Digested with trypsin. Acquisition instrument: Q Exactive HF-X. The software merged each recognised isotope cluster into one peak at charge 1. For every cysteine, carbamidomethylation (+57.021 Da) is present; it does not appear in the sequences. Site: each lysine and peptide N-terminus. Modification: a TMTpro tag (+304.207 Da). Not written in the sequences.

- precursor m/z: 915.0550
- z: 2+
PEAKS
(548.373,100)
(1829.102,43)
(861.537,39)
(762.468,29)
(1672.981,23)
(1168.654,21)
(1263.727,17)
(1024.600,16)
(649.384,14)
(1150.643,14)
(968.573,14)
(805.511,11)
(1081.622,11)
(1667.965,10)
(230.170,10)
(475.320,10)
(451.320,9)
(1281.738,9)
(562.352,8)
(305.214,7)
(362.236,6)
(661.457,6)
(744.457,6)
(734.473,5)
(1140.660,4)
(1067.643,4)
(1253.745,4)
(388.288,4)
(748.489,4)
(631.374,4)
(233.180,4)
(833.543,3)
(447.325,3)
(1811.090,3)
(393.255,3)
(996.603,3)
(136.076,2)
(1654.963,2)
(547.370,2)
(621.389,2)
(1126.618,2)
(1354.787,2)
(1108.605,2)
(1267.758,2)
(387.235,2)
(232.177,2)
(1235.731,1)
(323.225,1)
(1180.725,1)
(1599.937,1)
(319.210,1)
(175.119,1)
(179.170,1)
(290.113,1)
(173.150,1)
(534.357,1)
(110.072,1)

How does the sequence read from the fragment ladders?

Precursor record: m/z 915.0550 | charge 2+ | neutral mass 1828.095 Da.

Reading the y ions from the C-terminus, with water plus a proton (19.018) as the start:
y1 451.320: +432.302 = K(+304.21)
y2 548.373: +97.053 = P
y3 661.457: +113.084 = L/I
y4 748.489: +87.032 = S
y5 805.511: +57.022 = G
y6 968.573: +163.062 = Y
y7 1067.643: +99.070 = V
y8 1180.725: +113.082 = L/I
y9 1267.758: +87.033 = S
y10 1354.787: +87.029 = S
Spacing between the final y ion and MH+: 474.32 = a gap (could be A + V, or G + L/I, after taking off the terminal +304.21, in either order)

The b-ion series, read from the N-terminus, with a start of 1.007 (one proton):
b1 362.236: +361.229 = G with the terminal +304.21
b2 475.320: +113.084 = L/I
b3 562.352: +87.032 = S
b4 649.384: +87.032 = S
b5 762.468: +113.084 = L/I
b6 861.537: +99.069 = V
b7 1024.600: +163.063 = Y
b8 1081.622: +57.022 = G
b9 1168.654: +87.032 = S
b10 1281.738: +113.084 = L/I
From the last b ion to the whole peptide (MH+, less water): 529.35 = a gap (could be K(+304.21) + P, in either order)

GLSSLVYGSIPK is the matched peptide, and its calculated mass is 1828.096 Da. The ladders do not distinguish L from I.

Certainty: almost certain
Peak annotations:
* 451.320 = y1
* 548.373 = y2
* 661.457 = y3
* 748.489 = y4
* 805.511 = y5
* 968.573 = y6
* 1067.643 = y7
* 1180.725 = y8
* 1267.758 = y9
* 1354.787 = y10
* 362.236 = b1
* 475.320 = b2
* 562.352 = b3
* 649.384 = b4
* 762.468 = b5
* 861.537 = b6
* 1024.600 = b7
* 1081.622 = b8
* 1168.654 = b9
* 1281.738 = b10
* 631.374 = b4-H2O
* 744.457 = b5-H2O
* 1150.643 = b9-H2O
* 1263.727 = b10-H2O
* 447.325 = a2
* 534.357 = a3
* 621.389 = a4
* 734.473 = a5
* 833.543 = a6
* 996.603 = a7
* 1140.660 = a9
* 1253.745 = a10
* 1829.102 = parent
* 136.076 = immonium Y
* 305.214 = whole tag